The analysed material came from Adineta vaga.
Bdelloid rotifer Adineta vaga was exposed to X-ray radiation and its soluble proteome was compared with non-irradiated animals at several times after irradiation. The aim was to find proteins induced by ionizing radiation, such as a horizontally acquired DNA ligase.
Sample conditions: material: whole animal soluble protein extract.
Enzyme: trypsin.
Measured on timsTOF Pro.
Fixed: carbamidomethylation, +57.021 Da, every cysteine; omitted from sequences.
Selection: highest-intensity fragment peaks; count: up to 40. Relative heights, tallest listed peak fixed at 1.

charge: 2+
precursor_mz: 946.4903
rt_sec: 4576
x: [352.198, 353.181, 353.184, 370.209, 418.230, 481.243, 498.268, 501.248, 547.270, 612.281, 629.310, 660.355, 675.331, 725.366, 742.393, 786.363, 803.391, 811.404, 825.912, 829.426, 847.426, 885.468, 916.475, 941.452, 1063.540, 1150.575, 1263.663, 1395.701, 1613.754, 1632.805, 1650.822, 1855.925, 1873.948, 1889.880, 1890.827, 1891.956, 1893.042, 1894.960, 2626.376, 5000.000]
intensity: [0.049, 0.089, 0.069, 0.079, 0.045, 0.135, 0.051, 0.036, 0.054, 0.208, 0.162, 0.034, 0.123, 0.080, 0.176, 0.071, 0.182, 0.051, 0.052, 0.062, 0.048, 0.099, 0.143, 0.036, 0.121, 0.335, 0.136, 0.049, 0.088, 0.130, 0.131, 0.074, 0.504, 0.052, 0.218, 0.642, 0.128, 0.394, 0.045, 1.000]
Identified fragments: y4 (418.23), y5 (547.27), y6 (675.33), y7 (803.39), y8 (916.48), y9 (1063.54), y10 (1150.58), y11 (1263.66), y14 (1650.82), y14 2+ (825.91), b3 (370.21), b4 (498.27), b5 (629.31), b6 (742.39), b7 (829.43), y7-NH3 (786.36), y14-H2O (1632.81), b3-H2O (352.20), b3-NH3 (353.18), b4-NH3 (481.24), b5-NH3 (612.28), b6-NH3 (725.37), prec (1891.96), int IQQM (501.25)
Shortlist: {"QIQQMISFIQQEAAEK": 0.99}
PTMs: none; Formula: C82H134N22O27S; Share of listed intensity explained: 53%; Cleavages seen: 11 of 15